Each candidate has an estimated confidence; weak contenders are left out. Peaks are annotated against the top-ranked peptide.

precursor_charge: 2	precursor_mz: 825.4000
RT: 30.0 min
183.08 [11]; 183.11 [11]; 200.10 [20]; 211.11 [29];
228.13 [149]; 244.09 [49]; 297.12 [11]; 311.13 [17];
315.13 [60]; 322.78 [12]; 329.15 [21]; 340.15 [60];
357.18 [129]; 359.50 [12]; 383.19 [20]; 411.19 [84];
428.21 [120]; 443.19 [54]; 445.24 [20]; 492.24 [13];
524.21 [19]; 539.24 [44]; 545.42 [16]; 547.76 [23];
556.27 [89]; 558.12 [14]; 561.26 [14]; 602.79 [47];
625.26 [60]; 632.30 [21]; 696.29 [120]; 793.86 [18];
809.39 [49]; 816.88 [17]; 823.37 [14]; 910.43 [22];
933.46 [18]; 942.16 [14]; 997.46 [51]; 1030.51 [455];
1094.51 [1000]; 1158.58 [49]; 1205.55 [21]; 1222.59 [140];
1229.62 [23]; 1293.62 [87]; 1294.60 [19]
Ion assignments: {"524.21": "y4", "625.26": "y5 +T", "696.29": "y6 +A", "809.39": "y7 +I", "910.43": "y8 +T", "997.46": "y9 +S", "1094.51": "y10 +P", "547.76": "y10++", "1222.59": "y11 +Q", "1293.62": "y12 +A", "228.13": "b2 +LN", "357.18": "b3 +E", "428.21": "b4 +A", "556.27": "b5 +Q", "632.30": "y6-CH4SO", "933.46": "y9-CH4SO", "1030.51": "y10-CH4SO", "1158.58": "y11-CH4SO", "1205.55": "y11-NH3", "602.79": "y11-H2O++", "211.11": "b2-NH3", "340.15": "b3-NH3", "411.19": "b4-NH3", "539.24": "b5-NH3", "816.88": "precursor-NH3++", "200.10": "internal AQ", "244.09": "internal NE", "297.12": "internal NEA-H2O", "311.13": "internal EAQ-H2O", "315.13": "internal NEA", "329.15": "internal EAQ", "443.19": "internal NEAQ"}
Peptide candidates:
  LNEAQPSTIATSM[Oxidation]RD (confidence 99%)
PTMs: oxidation on M13
Chemical formula: C66H112N20O27S
Calculated mass: 1648.7726 Da
Precursor mass error: +7.8 ppm
Backbone bonds with an ion: 10 of 14
Protein match: Eukaryotic translation initiation factor 6 (EIF6, P56537)
Location: 224-238
Observed mass: 1648.785 Da
Order not shown by the fragments: L1-N2, S12-D15

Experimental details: This sample is of Homo sapiens origin. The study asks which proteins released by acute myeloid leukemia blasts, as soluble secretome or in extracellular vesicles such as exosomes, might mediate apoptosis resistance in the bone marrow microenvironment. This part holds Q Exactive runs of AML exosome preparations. Experimental condition: material: exosomes (extracellular vesicles) from AML blasts; clinical group: acute myeloid leukemia; method: LC-MS/MS, Q Exactive. The spectra were recorded with HCD fragmentation.